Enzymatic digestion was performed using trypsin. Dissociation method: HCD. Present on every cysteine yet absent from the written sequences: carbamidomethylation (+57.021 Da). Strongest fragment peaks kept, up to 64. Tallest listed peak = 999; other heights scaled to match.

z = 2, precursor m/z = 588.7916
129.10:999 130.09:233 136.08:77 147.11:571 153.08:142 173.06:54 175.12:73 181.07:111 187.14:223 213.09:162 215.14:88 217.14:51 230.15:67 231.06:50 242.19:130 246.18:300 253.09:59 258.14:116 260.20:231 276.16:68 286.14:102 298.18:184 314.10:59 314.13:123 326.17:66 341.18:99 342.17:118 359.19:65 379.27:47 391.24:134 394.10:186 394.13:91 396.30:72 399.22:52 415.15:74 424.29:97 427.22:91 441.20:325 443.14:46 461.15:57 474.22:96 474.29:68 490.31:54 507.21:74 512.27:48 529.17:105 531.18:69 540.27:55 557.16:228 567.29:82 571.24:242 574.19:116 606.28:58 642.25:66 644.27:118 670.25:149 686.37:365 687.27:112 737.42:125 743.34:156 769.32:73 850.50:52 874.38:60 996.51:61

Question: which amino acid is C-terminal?
K = lysine.

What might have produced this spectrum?
(carb)-HDDYLVMLK (prob. 0.99)

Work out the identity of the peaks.
y1-H2O+ 129.10; y1-NH3+ 130.09; immonium Y 136.08; y1+ 147.11; a1+ 153.08; b1+ 181.07; y2-H2O+ 242.19; y2+ 260.20; y3+ 391.24; int DDY 394.13; y4+ 490.31; int DDYL 507.21; b4+ 574.19; b5+ 687.27; y8+ 996.51